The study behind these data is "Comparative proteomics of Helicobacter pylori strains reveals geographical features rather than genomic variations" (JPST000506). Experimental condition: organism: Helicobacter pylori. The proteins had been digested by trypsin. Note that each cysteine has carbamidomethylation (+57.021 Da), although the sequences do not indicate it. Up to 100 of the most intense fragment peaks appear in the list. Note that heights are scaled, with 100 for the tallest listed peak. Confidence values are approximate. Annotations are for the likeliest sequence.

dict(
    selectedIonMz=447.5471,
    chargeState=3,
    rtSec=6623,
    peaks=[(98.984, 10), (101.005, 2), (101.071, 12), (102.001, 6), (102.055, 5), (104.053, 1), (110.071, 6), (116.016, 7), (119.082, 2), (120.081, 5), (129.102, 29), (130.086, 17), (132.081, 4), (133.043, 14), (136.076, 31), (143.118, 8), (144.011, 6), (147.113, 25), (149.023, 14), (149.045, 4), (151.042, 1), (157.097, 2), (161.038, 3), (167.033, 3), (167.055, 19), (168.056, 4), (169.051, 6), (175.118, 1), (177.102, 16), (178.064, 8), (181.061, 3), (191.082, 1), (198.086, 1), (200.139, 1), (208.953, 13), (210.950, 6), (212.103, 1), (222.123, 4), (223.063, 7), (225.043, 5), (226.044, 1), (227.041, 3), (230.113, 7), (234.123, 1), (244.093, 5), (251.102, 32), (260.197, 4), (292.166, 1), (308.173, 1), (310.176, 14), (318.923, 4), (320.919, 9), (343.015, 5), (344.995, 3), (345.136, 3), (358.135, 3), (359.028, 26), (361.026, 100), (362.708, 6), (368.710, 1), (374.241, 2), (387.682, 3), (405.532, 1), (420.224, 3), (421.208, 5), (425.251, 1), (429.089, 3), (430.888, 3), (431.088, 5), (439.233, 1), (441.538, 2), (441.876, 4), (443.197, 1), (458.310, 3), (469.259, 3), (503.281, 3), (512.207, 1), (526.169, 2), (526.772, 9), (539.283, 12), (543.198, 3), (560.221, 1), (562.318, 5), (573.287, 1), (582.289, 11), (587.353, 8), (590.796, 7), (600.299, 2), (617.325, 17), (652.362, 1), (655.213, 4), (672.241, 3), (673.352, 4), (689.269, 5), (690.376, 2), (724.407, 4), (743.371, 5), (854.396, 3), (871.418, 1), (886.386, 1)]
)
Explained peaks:
ion	m/z
y1+	147.113
y2+	310.176
y4+	539.283
y5+	652.362
y7++	469.259
y8++	526.772
y9++	590.796
b4+	560.221
b5+	689.269
b5++	345.136
y1-H2O+	129.102
y1-NH3+	130.086
y2-H2O+	292.166
y3-H2O+	420.224
y3-NH3+	421.208
y9-NH3++	582.289
b4-NH3+	543.198
b5-NH3+	672.241
b7-H2O++	443.197
a1+	133.043
precursor-H2O+++	441.538
precursor-NH3+++	441.876
imm Q	101.071
imm E	102.055
imm Y	136.076
Top hit: CQDREITQYK, probability 99%
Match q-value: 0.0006
Residues the ladder does not order: T7-Q8